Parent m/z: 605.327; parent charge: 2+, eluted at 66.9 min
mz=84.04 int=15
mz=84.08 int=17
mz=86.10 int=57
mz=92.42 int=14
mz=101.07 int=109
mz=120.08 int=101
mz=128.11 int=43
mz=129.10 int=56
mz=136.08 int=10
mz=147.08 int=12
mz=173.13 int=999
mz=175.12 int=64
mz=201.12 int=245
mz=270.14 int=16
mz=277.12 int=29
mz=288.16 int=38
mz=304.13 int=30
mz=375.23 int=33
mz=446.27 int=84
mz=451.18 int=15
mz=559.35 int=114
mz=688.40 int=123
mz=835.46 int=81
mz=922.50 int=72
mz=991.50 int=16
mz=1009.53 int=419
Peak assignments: y1 (175.12) | y3 (375.23) | y4 (446.27) | y5 (559.35) | y6 (688.40) | y7 (835.46) | y8 (922.50) | y9 (1009.53) | b2 (201.12) | b3 (288.16) | b3-H2O (270.14) | a2 (173.13) | int FE (277.12) | int SSFE (451.18) | imm E-H2O (84.04) | imm L/I (86.10) | imm F (120.08)
Putative IDs:
  TVSSFEIASLR [confident, 99%]
Mods: none | Matched intensity: 89% | Backbone bonds with an ion: 8 of 10 | Protein: Aspartate carbamoyltransferase catalytic subunit (pyrB, O25716) | Location: 60-70 | Species: Helicobacter pylori | Measured neutral mass: 1208.639 Da | Stretches of unproven order: T1-V2, S9-L10

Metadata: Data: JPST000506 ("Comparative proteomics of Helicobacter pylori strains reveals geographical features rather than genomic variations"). Conditions of this sample: organism: Helicobacter pylori. Protein digestion was performed with trypsin.